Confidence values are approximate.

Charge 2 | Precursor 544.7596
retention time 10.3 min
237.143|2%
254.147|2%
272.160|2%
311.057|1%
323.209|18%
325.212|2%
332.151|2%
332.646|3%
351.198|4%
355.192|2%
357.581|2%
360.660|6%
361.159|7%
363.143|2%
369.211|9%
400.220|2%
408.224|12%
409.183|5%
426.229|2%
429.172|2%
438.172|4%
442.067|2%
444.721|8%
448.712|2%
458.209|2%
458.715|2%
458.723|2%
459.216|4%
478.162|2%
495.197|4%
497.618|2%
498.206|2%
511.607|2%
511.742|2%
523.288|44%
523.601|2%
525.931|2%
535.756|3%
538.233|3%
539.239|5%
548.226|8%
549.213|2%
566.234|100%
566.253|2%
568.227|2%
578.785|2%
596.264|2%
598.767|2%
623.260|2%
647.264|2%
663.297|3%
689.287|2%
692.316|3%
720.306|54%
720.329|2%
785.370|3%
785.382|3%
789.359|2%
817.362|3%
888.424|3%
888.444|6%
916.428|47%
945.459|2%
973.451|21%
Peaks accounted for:
- 272.160: y3 +VGP
- 369.211: y4 +P
- 426.229: y5 +G
- 523.288: y6 +P
- 438.172: b4
- 495.197: b5 +G
- 566.234: b6 +A
- 663.297: b7 +P
- 332.151: b7++
- 720.306: b8 +G
- 360.660: b8++
- 817.362: b9 +P
- 409.183: b9++
- 916.428: b10 +V
- 458.715: b10++
- 973.451: b11 +G
- 478.162: b5-NH3
- 548.226: b6-H2O
- 549.213: b6-NH3
- 692.316: a8
- 945.459: a11
- 535.756: parent-H2O++
- 408.224: internal-PGPVG
Top candidate: HGDQGAPGPVGP
P(correct): 99%
Modified residues: none
Theoretical neutral mass: 1087.5047 Da
Mass error: -0.0 ppm
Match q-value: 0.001
Taxon: Mus musculus
Order not fixed by the main ion series: H1-Q4

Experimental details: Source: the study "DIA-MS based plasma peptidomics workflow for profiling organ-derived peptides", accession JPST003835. The sample is from Mus musculus. Sample details: material: plasma; extract: endogenous peptide extract. The workflow contained no protease digestion step. Which instrument? timsTOF HT.